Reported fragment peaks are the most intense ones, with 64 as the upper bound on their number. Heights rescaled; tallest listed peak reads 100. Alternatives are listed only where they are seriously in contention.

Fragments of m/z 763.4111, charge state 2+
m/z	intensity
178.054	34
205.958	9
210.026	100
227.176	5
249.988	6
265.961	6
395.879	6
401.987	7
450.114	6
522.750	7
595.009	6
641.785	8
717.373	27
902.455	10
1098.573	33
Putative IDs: {"LLNSPVNAPVMSQR": 0.90}
Mods: none
Elemental formula: C65H112N20O20S
Monoisotopic mass: 1524.8082 Da
Matched intensity: 28%
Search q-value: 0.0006
Order not shown by the fragments: N3-S4, P5-V6, N7-A8, P9-R14
Peak assignments:
- 227.176: b2
- 717.373: y6
- 902.455: y8
- 1098.573: y10

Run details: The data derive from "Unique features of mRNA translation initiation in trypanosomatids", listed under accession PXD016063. The study's record names Leishmania tarentolae and Trypanosoma cruzi strain CL Brener. For digestion, trypsin was used. MS used: Q Exactive.